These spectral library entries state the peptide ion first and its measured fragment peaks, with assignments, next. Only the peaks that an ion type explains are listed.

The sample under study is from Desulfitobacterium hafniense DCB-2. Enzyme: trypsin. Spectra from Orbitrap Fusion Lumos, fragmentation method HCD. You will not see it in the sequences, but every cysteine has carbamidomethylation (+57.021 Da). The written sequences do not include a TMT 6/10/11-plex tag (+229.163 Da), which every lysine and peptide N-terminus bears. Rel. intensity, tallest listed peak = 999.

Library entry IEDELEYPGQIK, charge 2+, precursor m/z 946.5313
  136.077 -> 71 immonium Y
  230.172 -> 999 intact tag
  283.142 -> 207 internal-PGQ
  315.262 -> 264 a1
  343.257 -> 144 b1
  376.279 -> 455 y1
  444.306 -> 54 a2
  472.301 -> 139 b2
  489.365 -> 175 y2
  587.329 -> 561 b3
  600.401 -> 60 y3-NH3
  617.423 -> 51 y3
  688.378 -> 175 a4
  716.372 -> 433 b4
  771.499 -> 500 y5
  801.460 -> 89 a5
  829.457 -> 287 b5
  930.504 -> 83 a6
  934.562 -> 87 y6
  958.501 -> 645 b6
  1093.571 -> 148 a7
  1121.564 -> 216 b7
  1305.739 -> 55 y9
P(correct): 99%